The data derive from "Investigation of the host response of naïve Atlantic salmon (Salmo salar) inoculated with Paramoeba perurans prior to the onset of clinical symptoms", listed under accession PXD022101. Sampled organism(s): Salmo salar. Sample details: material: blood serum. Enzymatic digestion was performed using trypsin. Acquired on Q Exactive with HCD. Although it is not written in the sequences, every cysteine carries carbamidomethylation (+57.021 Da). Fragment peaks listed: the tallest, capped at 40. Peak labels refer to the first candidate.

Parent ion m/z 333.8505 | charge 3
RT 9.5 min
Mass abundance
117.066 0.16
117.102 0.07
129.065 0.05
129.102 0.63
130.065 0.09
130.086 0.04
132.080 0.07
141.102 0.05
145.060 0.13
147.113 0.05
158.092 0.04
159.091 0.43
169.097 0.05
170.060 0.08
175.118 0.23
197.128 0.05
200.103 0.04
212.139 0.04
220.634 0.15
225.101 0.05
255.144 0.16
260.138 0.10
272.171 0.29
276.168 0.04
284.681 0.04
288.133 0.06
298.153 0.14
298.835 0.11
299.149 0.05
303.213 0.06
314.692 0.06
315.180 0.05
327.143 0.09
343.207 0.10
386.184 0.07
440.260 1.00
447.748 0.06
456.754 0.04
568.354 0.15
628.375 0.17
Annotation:
117.066  a2
141.102  int. PA-CO
145.060  b2
158.092  y1-NH3
159.091  imm(W)
169.097  int. PA
175.118  y1
220.634  y4++
255.144  y2-NH3
260.138  int. TW-CO
272.171  y2
276.168  y5-NH3++
284.681  y5++
288.133  int. TW
315.180  int. WK
343.207  y3
440.260  y4
447.748  y8-H2O++
456.754  y8++
568.354  y5
Candidate peptides: {"SGTWKPAPR": "99%"}
Modifications: none
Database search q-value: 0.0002
Observed mass: 998.530 Da
Residues the ladder does not order: T3-W4